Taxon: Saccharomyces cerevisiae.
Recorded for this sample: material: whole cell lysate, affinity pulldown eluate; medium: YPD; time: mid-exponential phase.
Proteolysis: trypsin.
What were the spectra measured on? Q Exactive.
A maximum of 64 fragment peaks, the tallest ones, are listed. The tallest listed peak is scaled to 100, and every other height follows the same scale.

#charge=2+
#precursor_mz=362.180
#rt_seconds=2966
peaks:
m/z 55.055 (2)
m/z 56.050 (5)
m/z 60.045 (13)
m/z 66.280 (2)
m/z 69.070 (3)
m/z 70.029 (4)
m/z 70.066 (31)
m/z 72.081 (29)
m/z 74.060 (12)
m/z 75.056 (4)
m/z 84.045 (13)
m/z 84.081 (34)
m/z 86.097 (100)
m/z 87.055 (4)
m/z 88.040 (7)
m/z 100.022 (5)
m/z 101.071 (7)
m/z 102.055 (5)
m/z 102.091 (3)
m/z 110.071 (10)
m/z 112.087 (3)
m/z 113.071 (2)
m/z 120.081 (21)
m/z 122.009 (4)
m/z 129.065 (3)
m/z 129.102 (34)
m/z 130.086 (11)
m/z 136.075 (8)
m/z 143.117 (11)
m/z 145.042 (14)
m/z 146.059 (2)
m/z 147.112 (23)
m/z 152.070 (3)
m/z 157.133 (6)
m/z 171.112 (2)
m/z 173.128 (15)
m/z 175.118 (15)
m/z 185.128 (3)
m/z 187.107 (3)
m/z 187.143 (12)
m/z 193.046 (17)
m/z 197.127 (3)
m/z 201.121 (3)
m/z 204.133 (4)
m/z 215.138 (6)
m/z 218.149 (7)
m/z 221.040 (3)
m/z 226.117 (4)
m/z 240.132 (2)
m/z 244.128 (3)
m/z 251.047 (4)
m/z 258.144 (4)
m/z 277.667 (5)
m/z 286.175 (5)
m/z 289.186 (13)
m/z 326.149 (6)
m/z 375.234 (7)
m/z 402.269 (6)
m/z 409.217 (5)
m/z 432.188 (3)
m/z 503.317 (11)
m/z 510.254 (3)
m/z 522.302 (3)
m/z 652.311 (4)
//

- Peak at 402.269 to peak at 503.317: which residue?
  Between the peaks lies a gap of 101.048, matching threonine (T), for which the residue mass is 101.048.

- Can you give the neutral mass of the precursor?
  Computed: 722.345 Da. Method: (m/z − 1.00728) × 2.

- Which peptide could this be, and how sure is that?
  - AC[+45.9877]TLAAK	99%

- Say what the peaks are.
  immonium L/I	86.097
y1-H2O	129.102
immonium K-NH3	84.081
y1	147.112
a2	193.046
y3	289.186
immonium T	74.060
y5	503.317
y1-NH3	130.086
y2	218.149
y4	402.269
internal TLA	286.175
y6	652.311
b2	221.040
y2-NH3	201.121

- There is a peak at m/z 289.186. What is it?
  What appears at m/z 289.186 is y3, namely the last 3 residues (AAK), charge 1+.

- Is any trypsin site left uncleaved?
  The peptide contains none.